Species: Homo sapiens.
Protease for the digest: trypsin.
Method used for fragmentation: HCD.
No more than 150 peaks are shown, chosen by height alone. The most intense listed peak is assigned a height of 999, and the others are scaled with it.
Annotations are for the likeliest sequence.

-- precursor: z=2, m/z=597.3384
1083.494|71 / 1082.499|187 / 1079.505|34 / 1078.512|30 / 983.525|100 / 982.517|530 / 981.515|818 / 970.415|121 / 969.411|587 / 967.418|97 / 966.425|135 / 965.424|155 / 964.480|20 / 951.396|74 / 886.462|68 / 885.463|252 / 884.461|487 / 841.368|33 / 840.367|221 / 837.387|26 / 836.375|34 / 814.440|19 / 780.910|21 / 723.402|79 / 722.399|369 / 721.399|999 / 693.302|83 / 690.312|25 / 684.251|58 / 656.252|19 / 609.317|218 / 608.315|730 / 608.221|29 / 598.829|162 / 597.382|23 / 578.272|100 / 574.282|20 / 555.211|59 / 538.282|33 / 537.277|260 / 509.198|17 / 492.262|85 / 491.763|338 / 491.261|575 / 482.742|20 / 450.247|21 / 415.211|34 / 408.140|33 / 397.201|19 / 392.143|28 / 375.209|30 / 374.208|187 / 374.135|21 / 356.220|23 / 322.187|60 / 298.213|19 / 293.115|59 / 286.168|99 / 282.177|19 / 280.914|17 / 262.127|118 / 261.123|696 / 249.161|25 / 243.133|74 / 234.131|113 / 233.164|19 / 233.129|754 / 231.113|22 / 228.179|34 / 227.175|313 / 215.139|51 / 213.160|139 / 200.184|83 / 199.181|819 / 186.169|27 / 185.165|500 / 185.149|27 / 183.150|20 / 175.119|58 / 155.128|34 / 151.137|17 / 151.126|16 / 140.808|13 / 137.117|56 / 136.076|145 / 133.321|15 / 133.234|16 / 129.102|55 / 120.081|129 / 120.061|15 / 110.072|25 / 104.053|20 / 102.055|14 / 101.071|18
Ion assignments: y1 +R (175.12); y2 +F (322.19); y3 +Q (450.25); y4 +S (537.28); y5 +A (608.32); y6 +I (721.40); y7 +Y (884.46); y8 +P (981.52); y8²⁺ (491.26); b2 +VI (213.16); y8-NH3 (964.48); a2 (185.17); internal-PY-CO (233.13); internal-PY (261.12); internal-IPY (374.21); imm. Q (101.07); imm. F (120.08); imm. Y (136.08); a2 isotope (186.17); internal-PY-CO isotope (234.13); internal-PY isotope (262.13); internal-IPY isotope (375.21); y8²⁺ isotope (491.76); y8²⁺ 2nd isotope (492.26); y4 isotope (538.28); y5 isotope (609.32); y6 isotope (722.40); y6 2nd isotope (723.40); y7 isotope (885.46); y7 2nd isotope (886.46); y8 isotope (982.52); y8 2nd isotope (983.53)
Assignment: VIPYIASQFR
Estimated probability: 99%
Elemental formula: C57H88N14O14 | Theoretical neutral mass: 1192.6604 Da | Explained intensity: 66% | Backbone bonds with an ion: 8 of 9 | Source protein: Midasin (MDN1, Q9NU22) | Residues whose order the peaks leave open: V1-I2